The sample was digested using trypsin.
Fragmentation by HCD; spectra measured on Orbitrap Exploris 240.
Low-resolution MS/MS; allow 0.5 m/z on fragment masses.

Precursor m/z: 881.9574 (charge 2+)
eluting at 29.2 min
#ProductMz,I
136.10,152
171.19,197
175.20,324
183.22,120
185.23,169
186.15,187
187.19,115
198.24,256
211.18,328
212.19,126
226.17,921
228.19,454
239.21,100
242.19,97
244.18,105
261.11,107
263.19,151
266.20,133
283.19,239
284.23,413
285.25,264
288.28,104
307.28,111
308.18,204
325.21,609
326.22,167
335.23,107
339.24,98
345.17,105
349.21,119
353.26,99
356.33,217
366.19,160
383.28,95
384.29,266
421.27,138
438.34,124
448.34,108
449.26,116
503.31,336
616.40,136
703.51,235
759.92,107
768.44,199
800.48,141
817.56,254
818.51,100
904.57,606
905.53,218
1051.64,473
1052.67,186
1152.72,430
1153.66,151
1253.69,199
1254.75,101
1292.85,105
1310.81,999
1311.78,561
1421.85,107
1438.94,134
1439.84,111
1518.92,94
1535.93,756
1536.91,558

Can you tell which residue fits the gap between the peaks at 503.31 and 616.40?
The gap equals 113.09 and corresponds to leucine or isoleucine (L/I), which has a residue mass of 113.08.

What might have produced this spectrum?
VQPQGTTFSNSISQLR, 99%

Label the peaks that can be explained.
| m/z | ion |
|---|---|
| 1310.81 | y12 |
| 1535.93 | y14 |
| 325.21 | b3 |
| 904.57 | y8 |
| 1311.78 | y12 13C |
| 1536.91 | y14 13C |
| 1051.64 | y9 |
| 228.19 | b2 |
| 1152.72 | y10 |
| 503.31 | y4 |
| 211.18 | b2-NH3 |
| 175.20 | y1 |
| 817.56 | y7 |
| 703.51 | y6 |
| 905.53 | y8 13C |
| 308.18 | b3-NH3 |
| 768.44 | y14++ |
| 1253.69 | y11 |
| 1052.67 | y9 13C |
| 1153.66 | y10 13C |
| 800.48 | y7-NH3 |
| 616.40 | y5 |
| 1438.94 | y13 |
| 1439.84 | y13 13C |
| 307.28 | b3-H2O |
| 288.28 | y2 |
| 1254.75 | y11 13C |
| 818.51 | y7 13C |

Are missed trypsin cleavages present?
Zero missed sites.

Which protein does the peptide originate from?
Hexamerin 110 (Hex110, A0A7M6UMR7), residues 86 to 101.